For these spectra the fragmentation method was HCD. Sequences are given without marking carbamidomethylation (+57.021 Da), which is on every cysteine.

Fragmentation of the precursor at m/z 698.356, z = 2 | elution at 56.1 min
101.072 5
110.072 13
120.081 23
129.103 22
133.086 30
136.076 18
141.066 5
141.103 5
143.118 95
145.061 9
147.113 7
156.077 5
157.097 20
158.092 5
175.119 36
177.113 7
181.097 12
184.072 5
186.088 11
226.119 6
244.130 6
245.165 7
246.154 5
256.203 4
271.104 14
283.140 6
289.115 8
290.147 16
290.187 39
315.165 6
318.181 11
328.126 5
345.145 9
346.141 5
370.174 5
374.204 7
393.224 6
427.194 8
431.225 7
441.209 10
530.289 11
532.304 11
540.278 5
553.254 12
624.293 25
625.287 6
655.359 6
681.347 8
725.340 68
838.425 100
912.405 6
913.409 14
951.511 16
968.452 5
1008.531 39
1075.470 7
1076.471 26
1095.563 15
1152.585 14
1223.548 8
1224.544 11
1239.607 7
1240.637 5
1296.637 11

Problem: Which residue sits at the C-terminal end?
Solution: R (arginine).

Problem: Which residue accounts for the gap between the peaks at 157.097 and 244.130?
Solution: For a gap of 87.033, the match is serine (S), with residue mass 87.032.

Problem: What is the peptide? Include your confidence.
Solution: VGSGSGILTACFAR [confident, 99%]

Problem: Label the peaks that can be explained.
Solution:
m/z 120.081: Imm-F
m/z 129.103: a2
m/z 145.061: internal-GS
m/z 157.097: b2
m/z 158.092: y1-NH3
m/z 175.119: y1
m/z 226.119: b3-H2O
m/z 244.130: b3
m/z 246.154: y2
m/z 283.140: b4-H2O
m/z 289.115: internal-GSGS
m/z 315.165: internal-GSGI
m/z 370.174: b5-H2O
m/z 393.224: y3
m/z 427.194: b6-H2O
m/z 540.278: b7-H2O
m/z 553.254: y4
m/z 624.293: y5
m/z 725.340: y6
m/z 838.425: y7
m/z 951.511: y8
m/z 1008.531: y9
m/z 1095.563: y10
m/z 1152.585: y11
m/z 1239.607: y12
m/z 1296.637: y13

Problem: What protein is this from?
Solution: Protein-L-isoaspartate(D-aspartate) O-methyltransferase (PCMT1, P22061), residues 85 to 98.